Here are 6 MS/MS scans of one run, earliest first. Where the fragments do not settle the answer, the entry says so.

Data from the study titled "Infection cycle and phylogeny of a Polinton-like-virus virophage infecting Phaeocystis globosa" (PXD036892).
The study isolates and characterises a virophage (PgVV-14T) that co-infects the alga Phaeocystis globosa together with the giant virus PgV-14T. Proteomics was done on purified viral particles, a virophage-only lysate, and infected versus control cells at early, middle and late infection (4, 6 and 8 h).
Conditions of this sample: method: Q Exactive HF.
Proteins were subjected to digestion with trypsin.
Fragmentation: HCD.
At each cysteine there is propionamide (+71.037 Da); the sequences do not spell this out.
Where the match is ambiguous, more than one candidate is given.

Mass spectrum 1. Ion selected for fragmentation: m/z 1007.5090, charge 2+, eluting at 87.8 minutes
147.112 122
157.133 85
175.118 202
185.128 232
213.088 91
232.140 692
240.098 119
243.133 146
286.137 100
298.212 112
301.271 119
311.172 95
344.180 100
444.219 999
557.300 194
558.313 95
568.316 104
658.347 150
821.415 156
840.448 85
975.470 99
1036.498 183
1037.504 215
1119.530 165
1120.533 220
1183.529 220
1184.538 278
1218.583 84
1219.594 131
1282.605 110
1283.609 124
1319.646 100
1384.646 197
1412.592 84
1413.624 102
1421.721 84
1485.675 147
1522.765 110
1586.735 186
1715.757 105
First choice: LALETTTVM[Oxidation]SQ[Deamidated]YTLPDGR via the M+1 peak [tentative]; alternatively LALETTTVM[Oxidation]SQYTLPDGR via the M+2 peak [doubtful]
Labelled peaks for the leading candidate: 444.219 (y4), 232.140 (y2), 1184.538 (y10), 185.128 (b2), 1037.504 (y9), 175.118 (y1), 1384.646 (y12), 557.300 (y5), 1586.735 (y14), 821.415 (y7), 658.347 (y6), 1485.675 (y13), 243.133 (LE internal), 1219.594 (y11-CH4SO), 1283.609 (y11), 298.212 (b3), 1715.757 (y15), 344.180 (LET internal), 213.088 (PD internal), 157.133 (a2)

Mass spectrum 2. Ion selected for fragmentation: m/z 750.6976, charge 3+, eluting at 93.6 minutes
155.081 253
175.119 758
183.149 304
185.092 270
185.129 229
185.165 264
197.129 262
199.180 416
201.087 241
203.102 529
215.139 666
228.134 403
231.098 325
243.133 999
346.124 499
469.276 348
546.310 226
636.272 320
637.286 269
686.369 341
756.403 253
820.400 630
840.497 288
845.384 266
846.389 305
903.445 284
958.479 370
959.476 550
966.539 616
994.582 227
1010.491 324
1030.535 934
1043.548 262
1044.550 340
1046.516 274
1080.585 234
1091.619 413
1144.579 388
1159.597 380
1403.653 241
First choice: TEDVTATKGNDFEDYFLKR via the M+1 peak [tentative]
Labelled peaks: 175.119 (y1), 203.102 (a2), 346.124 (b3), 231.098 (b2), 903.445 (b9), 1403.653 (y11)

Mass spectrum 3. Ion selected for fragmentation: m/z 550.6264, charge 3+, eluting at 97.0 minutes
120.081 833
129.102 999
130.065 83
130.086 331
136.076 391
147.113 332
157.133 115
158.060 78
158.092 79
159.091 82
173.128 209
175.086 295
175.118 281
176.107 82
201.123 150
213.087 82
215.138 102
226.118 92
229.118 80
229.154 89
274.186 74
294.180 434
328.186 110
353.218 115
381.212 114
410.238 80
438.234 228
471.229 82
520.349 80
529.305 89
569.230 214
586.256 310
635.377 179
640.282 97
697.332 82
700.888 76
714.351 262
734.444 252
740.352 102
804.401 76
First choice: QRGEDKW[Oxidation]VDLIFK [fairly confident]
PTMs: oxidation on W7
Mass error: +0.0 ppm
Residues whose order the peaks leave open: Q1-E4
Labelled peaks: 129.102 (y1-H2O), 120.081 (immonium F), 294.180 (y2), 147.113 (y1), 130.086 (y1-NH3), 586.256 (b5), 714.351 (b6), 734.444 (y6), 569.230 (b5-NH3), 635.377 (y5), 201.123 (DL-CO internal), 328.186 (VDL internal), 471.229 (b4), 697.332 (b6-NH3), 159.091 (immonium W), 229.118 (DL internal), 520.349 (y4)

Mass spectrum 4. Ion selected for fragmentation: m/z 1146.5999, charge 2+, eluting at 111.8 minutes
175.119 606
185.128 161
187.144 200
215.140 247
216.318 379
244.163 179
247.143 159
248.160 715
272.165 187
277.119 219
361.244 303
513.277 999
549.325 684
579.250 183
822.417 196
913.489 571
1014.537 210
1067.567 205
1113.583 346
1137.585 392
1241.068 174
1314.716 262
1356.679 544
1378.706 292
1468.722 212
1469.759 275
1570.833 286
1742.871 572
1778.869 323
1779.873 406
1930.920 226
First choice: NRLEPFGVTVNELTGDSTLTK via the M+1 peak [confident]
PTMs: none
Residues whose order the peaks leave open: N1-E4, P5-V8, V10-E12, G15-D16, S17-T18, T20-K21
Labelled peaks: 513.277 (b4), 248.160 (y2), 549.325 (y5), 1742.871 (b16), 913.489 (b8), 1356.679 (b12), 1137.585 (precursor-NH3^2+), 361.244 (y3), 1378.706 (y13), 1570.833 (b14), 1469.759 (b13), 215.140 (LT internal), 1930.920 (b18), 1014.537 (b9), 187.144 (LT-CO internal), 822.417 (y8)

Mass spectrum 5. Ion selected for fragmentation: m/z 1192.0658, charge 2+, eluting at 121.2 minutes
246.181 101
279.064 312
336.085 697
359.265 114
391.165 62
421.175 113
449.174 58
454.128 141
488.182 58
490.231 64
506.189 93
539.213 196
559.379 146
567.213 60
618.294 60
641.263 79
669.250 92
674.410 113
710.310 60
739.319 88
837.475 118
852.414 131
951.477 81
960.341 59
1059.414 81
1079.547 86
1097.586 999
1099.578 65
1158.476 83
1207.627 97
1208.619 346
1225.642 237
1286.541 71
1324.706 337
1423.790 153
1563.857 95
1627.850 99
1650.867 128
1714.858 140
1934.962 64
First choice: M[Dioxidation]DGIGYSGM[Oxidation]VVQPYYDSLLVK [fairly confident]
PTMs: dioxidation on M1 and oxidation on M9
Mass error: +2.0 ppm
Residues whose order the peaks leave open: M1-D2, G8-M9, P13-Y14, S17-L18, V20-K21
Labelled peaks: 1097.586 (y9), 336.085 (b3), 1208.619 (y10-NH3), 1324.706 (y11), 279.064 (b2), 1225.642 (y10), 539.213 (PYYD internal), 1423.790 (y12), 559.379 (y5), 1714.858 (y15), 1650.867 (y15-CH4SO), 837.475 (y7), 359.265 (y3), 421.175 (a4), 674.410 (y6), 246.181 (y2), 1627.850 (y14), 1207.627 (y10-H2O), 506.189 (b5), 669.250 (b6), 1158.476 (b11), 1059.414 (b10), 641.263 (a6), 1286.541 (b12), 1934.962 (y17), 391.165 (SGM[Oxidation]V internal), 960.341 (b9), 488.182 (b5-H2O), 449.174 (b4)

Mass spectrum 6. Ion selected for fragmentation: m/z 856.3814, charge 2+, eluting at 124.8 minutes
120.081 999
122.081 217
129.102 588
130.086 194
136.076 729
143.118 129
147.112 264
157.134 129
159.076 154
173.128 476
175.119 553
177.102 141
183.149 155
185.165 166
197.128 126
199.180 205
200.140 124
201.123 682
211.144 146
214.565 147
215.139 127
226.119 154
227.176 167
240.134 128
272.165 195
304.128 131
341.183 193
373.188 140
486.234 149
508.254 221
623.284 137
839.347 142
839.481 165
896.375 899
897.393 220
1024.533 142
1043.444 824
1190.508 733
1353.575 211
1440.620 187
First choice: SLASYFFGSEDAM[Dioxidation]VR [fairly confident]
PTMs: dioxidation on M13
Mass error: -4.5 ppm
Residues whose order the peaks leave open: S1-L2, S9-E10, A12-V14
Labelled peaks: 120.081 (immonium F), 896.375 (y8), 1043.444 (y9), 1190.508 (y10), 136.076 (immonium Y), 201.123 (b2), 175.119 (y1), 173.128 (a2), 508.254 (y4), 1353.575 (y11), 272.165 (b3), 341.183 (b4-H2O), 1440.620 (y12), 159.076 (AS internal), 839.347 (y7), 623.284 (y5)